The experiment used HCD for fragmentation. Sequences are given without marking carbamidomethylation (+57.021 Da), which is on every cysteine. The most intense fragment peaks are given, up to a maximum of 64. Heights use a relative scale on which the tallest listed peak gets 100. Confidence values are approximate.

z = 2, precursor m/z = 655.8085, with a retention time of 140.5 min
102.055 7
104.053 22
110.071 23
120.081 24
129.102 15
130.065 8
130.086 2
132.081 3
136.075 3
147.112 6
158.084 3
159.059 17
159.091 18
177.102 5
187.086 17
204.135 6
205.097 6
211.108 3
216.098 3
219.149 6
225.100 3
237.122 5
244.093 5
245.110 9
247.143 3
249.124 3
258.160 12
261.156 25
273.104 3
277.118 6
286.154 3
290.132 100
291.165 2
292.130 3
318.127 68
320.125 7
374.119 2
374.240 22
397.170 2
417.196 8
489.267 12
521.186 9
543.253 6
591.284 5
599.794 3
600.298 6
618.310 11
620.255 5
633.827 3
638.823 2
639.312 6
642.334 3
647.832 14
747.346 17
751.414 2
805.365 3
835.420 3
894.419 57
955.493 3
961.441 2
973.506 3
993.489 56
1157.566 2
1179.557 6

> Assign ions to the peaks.
147.112 [y1 +K]; 204.135 [y2 +G]; 261.156 [y3 +G]; 374.240 [y4 +I]; 489.267 [y5 +D]; 618.310 [y6 +E]; 747.346 [y7 +E]; 894.419 [y8 +F]; 993.489 [y9 +V]; 1179.557 [y10 +W]; 318.127 [b2 +MW]; 417.196 [b3 +V]; 129.102 [y1-H2O]; 130.086 [y1-NH3]; 600.298 [y6-H2O]; 290.132 [a2]; 219.149 [int(VF-CO)]; 247.143 [int(VF)]; 249.124 [int(FE-CO)]; 258.160 [int(WV-CO)]; 277.118 [int(FE)]; 286.154 [int(WV)]; 374.119 [int(EED)]; 521.186 [int(FEED)]; 102.055 [E immonium]; 104.053 [M immonium]; 120.081 [F immonium]; 159.091 [W immonium]

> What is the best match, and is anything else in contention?
MWVFEEDIGGK
Probability correct: 0.99

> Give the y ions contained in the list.
y1, y2, y3, y4, y5, y6, y7, y8, y9 and y10.

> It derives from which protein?
Glycerol-3-phosphate dehydrogenase [NAD(+)], cytoplasmic (GPD1, P21695), residues 38 to 48.

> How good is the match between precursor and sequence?
That is an error of +0.9 ppm, since the calculated m/z is 655.8079.